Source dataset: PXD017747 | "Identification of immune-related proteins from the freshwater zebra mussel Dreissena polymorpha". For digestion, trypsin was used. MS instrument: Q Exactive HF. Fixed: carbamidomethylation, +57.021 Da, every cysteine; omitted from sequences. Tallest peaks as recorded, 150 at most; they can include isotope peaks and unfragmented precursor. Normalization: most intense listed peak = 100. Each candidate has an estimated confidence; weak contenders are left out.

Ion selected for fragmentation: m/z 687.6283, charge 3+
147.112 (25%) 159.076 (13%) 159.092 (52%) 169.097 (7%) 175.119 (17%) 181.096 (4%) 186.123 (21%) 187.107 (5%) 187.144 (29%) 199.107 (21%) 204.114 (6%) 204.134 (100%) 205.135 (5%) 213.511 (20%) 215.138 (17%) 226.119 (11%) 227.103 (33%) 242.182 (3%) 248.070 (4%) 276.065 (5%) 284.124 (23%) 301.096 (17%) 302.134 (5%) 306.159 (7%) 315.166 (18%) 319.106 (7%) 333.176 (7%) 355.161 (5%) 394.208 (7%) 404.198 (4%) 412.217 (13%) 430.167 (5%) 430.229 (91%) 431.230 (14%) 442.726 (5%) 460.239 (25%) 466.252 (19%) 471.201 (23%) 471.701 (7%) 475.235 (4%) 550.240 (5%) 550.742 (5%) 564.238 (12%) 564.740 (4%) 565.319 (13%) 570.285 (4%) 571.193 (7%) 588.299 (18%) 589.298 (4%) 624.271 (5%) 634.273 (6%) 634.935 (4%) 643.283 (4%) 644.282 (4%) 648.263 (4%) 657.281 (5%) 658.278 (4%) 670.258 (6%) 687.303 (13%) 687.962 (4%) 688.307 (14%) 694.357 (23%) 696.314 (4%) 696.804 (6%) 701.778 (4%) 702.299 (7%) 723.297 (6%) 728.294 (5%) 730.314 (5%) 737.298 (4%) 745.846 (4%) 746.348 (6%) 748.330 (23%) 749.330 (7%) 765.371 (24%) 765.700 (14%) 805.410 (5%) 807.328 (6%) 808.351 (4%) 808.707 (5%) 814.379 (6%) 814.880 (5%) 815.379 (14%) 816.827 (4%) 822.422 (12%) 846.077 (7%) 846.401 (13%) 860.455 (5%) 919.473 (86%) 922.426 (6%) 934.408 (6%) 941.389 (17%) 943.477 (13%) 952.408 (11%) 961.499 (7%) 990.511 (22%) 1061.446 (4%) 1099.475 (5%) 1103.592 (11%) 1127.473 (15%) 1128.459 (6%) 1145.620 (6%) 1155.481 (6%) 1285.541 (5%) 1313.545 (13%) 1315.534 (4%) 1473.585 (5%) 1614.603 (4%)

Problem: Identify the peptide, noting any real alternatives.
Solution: ASCDHVRDWWCGTPEGK (99%)

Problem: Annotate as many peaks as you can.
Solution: y2 204.134 | y4 430.229 | imm W 159.092 | int. PE 227.103 | y1 147.112 | y7 748.330 | b8(2+) 471.201 | int. PEG 284.124 | int. TP 199.107 | y2-18 186.123 | y3-18 315.166 | y6 588.299 | b3-18 301.096 | b8 941.389 | b9 1127.473 | y4 iso1 431.230 | y4-18 412.217 | b2 159.076 | b10 1313.545 | b9(2+) 564.238 | b3 319.106 | b5 571.193 | y3 333.176 | b8(2+) iso1 471.701 | y7 iso1 749.330 | y12(2+) iso1 746.348 | y8 934.408 | b13-18(2+) 807.328 | y13(2+) 814.379 | b6 670.258 | b11 1473.585 | y2-17 187.107 | y13(2+) iso1 814.880 | b10(2+) 657.281 | a9 1099.475 | y7-18 730.314 | b11-18(2+) 728.294 | int. CD 276.065 | y12(2+) 745.846 | b9(2+) iso1 564.740 | y6-18 570.285 | y11(2+) 696.314 | y6 iso1 589.298 | b11(2+) 737.298 | int. TP-18 181.096 | b7-18 808.351 | b13-17 1614.603 | int. SC 248.070 | y15(3+) 634.935 | b10-18(2+) 648.263